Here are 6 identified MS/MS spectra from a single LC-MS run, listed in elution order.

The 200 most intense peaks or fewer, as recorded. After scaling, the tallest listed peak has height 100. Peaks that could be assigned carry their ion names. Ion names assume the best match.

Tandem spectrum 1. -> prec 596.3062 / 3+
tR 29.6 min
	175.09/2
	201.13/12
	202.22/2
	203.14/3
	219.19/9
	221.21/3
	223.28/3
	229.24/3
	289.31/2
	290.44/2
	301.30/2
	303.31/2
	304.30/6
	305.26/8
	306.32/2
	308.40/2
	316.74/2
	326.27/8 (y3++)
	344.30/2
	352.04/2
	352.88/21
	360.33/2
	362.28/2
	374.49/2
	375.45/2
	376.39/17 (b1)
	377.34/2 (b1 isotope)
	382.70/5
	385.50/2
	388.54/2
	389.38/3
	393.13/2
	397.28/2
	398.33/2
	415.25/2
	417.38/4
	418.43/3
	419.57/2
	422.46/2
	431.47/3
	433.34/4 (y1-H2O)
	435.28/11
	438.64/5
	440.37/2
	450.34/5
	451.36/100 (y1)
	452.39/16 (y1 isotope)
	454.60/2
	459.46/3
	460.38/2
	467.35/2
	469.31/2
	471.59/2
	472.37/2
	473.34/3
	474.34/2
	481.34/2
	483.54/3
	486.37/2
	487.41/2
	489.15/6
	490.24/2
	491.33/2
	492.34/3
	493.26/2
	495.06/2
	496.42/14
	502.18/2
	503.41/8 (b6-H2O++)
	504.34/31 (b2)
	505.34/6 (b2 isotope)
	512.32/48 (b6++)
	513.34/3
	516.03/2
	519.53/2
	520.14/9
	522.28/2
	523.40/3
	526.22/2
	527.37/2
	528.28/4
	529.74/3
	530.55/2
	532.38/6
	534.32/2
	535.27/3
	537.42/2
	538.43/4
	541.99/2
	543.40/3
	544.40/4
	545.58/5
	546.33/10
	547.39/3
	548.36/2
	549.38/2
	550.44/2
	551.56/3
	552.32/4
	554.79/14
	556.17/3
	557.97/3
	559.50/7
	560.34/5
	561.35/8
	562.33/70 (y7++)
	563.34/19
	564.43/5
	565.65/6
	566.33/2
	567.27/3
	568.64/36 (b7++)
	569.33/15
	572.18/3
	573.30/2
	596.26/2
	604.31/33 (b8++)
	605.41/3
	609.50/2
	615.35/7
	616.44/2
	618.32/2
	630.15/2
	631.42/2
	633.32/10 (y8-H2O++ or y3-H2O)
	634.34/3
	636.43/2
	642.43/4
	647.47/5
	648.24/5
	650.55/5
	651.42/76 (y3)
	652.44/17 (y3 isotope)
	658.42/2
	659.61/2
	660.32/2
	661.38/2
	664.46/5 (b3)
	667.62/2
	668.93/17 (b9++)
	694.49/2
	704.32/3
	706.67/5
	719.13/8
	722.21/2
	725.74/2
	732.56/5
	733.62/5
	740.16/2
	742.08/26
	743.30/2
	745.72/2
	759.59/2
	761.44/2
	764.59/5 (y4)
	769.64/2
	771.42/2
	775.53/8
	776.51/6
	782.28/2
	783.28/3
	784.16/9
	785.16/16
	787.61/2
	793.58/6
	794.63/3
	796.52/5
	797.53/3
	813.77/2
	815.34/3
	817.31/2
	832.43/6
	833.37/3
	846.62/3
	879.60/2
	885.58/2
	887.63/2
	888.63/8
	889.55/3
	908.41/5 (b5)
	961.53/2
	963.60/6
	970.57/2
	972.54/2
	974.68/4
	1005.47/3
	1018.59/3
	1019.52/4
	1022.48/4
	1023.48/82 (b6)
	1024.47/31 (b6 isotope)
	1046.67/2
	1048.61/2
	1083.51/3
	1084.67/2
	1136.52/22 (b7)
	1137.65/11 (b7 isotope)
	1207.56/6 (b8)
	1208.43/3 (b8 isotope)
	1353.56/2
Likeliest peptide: [+304.2054]-AQC[+57.0215]EDDLAEK[+304.2054] - 99%
Cleavages seen: 8 of 9
Neutral mass: 1785.897 Da

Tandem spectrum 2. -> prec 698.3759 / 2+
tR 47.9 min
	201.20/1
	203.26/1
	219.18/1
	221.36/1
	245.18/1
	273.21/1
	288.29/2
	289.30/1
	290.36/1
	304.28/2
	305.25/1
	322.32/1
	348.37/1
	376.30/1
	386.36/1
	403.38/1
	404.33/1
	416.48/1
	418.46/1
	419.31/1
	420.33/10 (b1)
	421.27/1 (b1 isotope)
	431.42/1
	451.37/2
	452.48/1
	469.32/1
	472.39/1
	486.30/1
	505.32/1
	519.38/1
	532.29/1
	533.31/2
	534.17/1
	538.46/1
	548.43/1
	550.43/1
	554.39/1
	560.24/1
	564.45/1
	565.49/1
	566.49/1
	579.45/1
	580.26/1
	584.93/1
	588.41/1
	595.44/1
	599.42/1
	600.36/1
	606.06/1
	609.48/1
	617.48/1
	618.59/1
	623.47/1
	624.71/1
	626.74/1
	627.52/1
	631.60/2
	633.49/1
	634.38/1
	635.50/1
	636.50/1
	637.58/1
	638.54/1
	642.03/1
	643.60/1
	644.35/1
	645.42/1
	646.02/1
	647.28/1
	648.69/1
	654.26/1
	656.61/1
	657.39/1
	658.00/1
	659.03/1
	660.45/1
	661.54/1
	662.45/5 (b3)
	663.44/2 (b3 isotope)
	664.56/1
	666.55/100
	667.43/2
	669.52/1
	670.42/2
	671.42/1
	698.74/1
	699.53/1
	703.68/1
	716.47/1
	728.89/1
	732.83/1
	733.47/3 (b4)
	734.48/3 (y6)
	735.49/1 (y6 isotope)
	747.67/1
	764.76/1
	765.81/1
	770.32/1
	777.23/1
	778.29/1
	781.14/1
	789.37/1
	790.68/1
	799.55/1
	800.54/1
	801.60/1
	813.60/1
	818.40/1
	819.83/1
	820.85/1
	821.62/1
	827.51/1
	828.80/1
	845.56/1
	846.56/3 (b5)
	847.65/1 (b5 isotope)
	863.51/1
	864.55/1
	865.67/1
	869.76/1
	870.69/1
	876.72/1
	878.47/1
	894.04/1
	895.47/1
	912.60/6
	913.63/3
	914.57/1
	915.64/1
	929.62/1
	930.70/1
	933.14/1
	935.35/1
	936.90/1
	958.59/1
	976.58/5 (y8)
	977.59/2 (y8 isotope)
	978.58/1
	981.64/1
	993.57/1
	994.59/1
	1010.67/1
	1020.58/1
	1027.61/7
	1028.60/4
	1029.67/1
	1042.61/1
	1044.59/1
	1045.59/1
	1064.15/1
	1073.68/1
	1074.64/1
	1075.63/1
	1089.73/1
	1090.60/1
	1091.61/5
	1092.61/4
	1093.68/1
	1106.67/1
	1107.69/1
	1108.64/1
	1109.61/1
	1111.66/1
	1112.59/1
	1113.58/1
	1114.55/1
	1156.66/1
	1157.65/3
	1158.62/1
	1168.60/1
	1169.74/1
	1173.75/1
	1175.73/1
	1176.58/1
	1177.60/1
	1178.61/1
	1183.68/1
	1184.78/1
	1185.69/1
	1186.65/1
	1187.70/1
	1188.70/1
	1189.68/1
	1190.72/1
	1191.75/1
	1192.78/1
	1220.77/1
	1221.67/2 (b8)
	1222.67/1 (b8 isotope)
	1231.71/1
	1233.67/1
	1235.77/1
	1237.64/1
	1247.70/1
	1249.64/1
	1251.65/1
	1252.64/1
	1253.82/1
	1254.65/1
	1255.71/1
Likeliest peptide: [+304.2054]-DLEALM[+15.9949]LDR - 85%
Cleavages seen: 5 of 8
Neutral mass: 1394.737 Da

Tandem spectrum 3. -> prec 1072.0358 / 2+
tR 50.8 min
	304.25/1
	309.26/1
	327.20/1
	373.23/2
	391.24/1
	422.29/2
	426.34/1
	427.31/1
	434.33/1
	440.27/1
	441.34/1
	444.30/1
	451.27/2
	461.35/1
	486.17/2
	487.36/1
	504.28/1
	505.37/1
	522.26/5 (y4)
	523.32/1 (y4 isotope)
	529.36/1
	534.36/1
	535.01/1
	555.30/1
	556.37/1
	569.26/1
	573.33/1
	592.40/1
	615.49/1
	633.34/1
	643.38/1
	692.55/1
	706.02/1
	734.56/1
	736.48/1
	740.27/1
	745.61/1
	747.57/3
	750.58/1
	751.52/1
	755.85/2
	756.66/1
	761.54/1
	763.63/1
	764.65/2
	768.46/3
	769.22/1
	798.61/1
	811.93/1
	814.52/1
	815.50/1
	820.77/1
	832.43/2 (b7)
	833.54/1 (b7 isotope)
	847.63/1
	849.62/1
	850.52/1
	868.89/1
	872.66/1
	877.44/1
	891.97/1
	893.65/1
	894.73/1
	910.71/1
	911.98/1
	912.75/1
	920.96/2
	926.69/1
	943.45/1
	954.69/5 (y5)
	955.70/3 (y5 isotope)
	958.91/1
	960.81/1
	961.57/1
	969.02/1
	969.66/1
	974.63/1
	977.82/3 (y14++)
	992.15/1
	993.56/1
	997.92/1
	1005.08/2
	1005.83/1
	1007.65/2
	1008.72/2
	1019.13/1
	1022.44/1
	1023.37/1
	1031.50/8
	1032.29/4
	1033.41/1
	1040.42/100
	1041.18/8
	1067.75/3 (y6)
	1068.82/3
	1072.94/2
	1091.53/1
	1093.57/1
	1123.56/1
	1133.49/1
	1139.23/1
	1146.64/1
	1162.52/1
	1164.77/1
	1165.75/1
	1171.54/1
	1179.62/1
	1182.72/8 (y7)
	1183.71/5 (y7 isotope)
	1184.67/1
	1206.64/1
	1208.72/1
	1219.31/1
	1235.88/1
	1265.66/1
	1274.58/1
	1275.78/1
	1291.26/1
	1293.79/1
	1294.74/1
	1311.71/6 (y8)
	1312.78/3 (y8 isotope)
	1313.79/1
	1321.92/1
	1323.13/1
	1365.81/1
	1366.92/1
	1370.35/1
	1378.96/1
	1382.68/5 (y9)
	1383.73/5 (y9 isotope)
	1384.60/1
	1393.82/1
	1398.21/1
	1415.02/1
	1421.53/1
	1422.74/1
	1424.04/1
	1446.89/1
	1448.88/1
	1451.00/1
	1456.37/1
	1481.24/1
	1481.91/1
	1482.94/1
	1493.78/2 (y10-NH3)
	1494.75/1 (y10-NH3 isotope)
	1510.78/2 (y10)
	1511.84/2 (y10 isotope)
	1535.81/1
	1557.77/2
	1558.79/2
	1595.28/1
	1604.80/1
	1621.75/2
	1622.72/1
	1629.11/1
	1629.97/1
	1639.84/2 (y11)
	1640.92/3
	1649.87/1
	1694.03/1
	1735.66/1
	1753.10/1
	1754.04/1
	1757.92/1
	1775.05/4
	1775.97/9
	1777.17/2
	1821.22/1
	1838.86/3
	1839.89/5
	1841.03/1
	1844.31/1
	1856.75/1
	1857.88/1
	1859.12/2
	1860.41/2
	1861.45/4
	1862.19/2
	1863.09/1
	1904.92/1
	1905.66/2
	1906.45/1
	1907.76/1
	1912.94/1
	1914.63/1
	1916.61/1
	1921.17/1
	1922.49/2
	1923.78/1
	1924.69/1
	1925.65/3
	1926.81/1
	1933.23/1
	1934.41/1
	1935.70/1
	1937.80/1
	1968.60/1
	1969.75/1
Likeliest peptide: [+42.0106]-M[+15.9949]NSLEQAEDLK[+304.2054]AFER - 99%
Cleavages seen: 9 of 14
Neutral mass: 2142.057 Da

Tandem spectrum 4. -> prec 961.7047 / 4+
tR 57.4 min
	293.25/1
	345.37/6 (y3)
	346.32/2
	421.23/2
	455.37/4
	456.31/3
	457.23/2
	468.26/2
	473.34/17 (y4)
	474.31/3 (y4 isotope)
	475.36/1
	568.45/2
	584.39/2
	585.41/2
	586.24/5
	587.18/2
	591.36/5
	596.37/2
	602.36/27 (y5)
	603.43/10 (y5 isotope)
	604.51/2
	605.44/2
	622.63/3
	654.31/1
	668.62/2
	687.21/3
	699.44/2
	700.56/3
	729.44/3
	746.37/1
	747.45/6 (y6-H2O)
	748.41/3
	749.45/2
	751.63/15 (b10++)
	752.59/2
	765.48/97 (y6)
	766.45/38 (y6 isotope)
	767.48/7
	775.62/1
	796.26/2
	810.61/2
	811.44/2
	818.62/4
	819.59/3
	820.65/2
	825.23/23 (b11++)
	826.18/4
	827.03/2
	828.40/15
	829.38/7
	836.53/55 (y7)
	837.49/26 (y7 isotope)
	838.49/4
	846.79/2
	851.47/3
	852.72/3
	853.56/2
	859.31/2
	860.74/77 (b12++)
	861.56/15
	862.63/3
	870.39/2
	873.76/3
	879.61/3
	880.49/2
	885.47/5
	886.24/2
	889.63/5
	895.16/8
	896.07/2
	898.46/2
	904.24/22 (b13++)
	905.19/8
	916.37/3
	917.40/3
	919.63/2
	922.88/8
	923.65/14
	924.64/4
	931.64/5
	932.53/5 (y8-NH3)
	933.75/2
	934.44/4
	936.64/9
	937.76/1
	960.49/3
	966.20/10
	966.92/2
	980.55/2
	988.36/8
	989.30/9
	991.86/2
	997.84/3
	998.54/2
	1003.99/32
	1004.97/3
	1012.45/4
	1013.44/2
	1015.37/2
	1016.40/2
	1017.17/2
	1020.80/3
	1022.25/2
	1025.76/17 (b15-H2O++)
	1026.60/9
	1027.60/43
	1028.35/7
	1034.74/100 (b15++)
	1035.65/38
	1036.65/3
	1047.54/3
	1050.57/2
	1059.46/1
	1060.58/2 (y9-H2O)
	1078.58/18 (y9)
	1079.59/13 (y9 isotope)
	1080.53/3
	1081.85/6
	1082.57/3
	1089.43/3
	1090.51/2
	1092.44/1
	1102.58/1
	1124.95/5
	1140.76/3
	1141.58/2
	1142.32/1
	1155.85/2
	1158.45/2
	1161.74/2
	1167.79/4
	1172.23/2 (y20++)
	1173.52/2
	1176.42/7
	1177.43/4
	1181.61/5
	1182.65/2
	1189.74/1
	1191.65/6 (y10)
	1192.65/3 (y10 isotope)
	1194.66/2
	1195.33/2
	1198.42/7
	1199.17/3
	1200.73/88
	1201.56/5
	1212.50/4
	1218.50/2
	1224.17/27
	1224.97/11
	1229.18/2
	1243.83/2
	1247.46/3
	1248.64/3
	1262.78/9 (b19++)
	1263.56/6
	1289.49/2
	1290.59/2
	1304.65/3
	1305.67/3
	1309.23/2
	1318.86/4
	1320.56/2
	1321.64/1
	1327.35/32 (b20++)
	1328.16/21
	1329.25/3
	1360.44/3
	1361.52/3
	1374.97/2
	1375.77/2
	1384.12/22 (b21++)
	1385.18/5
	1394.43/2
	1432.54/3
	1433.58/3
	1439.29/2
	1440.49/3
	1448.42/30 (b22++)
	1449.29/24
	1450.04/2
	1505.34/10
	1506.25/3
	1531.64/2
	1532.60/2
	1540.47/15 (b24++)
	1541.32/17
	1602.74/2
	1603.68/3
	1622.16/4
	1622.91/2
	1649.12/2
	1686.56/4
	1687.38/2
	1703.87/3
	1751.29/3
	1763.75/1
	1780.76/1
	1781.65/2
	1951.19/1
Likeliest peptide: [+304.2054]-YLSNAYAREEFASTC[+57.0215]PDDEEIELAYEQVAR - 99%
Cleavages seen: 14 of 29
Neutral mass: 3842.790 Da

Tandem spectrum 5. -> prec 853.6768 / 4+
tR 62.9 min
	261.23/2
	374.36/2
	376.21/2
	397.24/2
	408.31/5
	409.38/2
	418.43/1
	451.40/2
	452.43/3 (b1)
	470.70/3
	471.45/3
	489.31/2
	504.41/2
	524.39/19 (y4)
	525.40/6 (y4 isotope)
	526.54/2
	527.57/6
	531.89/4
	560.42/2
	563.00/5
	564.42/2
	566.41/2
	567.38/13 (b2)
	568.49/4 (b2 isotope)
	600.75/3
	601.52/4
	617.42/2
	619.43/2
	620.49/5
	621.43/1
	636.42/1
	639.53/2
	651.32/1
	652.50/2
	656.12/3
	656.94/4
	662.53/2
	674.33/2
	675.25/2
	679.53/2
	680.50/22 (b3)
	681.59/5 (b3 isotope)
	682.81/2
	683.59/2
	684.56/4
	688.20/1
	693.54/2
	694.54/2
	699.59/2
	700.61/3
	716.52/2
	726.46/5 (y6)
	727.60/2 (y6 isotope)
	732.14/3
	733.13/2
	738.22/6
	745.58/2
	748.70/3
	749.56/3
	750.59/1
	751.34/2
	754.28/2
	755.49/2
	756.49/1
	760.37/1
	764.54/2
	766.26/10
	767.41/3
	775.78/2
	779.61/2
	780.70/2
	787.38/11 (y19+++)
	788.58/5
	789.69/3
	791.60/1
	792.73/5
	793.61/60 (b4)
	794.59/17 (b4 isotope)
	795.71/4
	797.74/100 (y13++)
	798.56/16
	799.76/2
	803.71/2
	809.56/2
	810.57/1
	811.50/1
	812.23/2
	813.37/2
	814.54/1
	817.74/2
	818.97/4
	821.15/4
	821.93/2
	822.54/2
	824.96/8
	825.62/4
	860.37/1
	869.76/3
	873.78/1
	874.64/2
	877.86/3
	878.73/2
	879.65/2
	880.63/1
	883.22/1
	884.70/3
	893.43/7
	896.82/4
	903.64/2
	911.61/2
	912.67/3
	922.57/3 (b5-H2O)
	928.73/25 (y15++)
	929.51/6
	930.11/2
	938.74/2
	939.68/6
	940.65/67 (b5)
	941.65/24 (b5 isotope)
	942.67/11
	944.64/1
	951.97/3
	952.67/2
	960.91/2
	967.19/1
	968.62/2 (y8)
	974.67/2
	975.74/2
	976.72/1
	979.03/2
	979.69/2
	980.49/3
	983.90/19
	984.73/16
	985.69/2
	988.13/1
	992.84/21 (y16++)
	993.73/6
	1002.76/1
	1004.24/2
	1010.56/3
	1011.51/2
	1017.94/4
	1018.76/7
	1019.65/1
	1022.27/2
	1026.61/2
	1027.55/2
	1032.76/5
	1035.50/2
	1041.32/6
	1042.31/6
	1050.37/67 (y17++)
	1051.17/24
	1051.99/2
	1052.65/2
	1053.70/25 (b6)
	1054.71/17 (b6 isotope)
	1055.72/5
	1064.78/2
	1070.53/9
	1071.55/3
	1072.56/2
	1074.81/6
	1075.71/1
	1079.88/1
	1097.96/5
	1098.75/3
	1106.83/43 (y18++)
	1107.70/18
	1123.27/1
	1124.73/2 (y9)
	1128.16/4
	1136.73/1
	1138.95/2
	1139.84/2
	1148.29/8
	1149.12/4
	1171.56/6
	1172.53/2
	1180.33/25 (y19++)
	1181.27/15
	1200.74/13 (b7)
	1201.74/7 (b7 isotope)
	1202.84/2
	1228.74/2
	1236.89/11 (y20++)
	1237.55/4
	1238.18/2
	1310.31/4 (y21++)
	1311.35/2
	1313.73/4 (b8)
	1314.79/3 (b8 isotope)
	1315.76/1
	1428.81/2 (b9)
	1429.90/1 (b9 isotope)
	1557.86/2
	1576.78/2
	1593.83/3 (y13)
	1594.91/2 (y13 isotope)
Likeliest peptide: [+304.2054]-FDLLFIM[+15.9949]LDQM[+15.9949]DPEQDREISDHVLR - 99%
Cleavages seen: 15 of 24
Neutral mass: 3410.678 Da

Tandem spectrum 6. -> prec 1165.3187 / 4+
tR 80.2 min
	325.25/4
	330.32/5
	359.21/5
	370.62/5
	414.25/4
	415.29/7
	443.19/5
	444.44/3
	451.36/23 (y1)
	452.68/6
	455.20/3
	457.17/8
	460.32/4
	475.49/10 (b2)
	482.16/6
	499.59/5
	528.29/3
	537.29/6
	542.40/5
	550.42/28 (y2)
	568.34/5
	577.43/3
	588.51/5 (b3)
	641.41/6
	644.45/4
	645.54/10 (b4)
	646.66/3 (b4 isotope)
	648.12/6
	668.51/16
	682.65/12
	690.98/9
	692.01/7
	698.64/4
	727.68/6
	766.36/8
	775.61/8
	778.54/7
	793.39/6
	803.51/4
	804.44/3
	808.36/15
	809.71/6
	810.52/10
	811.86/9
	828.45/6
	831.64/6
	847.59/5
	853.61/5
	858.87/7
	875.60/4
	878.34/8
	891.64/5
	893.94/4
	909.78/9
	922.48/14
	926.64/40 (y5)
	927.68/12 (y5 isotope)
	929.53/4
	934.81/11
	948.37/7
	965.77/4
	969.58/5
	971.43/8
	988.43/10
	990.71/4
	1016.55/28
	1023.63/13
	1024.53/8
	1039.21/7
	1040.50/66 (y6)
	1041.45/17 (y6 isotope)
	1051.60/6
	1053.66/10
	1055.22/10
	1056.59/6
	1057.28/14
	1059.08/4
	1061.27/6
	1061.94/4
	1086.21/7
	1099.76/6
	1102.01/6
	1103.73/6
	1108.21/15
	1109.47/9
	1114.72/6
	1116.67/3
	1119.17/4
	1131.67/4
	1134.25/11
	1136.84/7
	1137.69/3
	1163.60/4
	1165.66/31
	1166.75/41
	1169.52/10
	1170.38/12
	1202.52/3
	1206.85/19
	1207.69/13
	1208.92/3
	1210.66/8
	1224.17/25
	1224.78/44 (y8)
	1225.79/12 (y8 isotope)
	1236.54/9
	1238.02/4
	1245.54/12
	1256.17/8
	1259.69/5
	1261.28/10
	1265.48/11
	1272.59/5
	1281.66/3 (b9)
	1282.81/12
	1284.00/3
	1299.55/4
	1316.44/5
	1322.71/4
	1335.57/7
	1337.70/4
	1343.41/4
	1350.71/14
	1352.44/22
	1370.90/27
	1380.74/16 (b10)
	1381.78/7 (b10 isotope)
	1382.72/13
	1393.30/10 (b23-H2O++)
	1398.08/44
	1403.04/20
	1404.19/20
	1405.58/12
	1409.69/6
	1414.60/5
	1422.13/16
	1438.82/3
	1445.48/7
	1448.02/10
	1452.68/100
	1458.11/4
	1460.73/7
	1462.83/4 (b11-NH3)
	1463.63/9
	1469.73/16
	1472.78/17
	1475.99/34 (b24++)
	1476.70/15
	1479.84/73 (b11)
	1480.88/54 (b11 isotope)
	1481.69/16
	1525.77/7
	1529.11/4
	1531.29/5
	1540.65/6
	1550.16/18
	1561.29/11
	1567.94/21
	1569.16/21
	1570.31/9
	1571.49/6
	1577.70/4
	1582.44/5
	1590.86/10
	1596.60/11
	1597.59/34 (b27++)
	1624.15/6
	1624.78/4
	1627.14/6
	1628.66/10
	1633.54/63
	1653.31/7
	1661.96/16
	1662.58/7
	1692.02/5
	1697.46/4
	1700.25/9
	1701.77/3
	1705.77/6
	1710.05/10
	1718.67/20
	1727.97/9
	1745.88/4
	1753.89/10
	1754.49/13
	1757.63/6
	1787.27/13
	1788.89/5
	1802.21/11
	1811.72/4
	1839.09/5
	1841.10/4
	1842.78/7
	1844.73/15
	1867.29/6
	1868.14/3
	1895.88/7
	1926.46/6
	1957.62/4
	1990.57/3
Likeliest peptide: [+304.2054]-GILGYTEDQVVSC[+57.0215]DFNSNSHSSTFDAGAGIALNDNFVK[+304.2054] - 99%
Cleavages seen: 13 of 37
Neutral mass: 4657.246 Da

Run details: Sample organism: Rattus rattus. The sample: material: INS-1E insulinoma cells; strain: INS-1E. The protein sample was treated with trypsin for digestion. Mass spectrometer: LTQ Orbitrap Velos. Fragmentation method: CID. The fragment scans are low resolution (about ±0.5 m/z).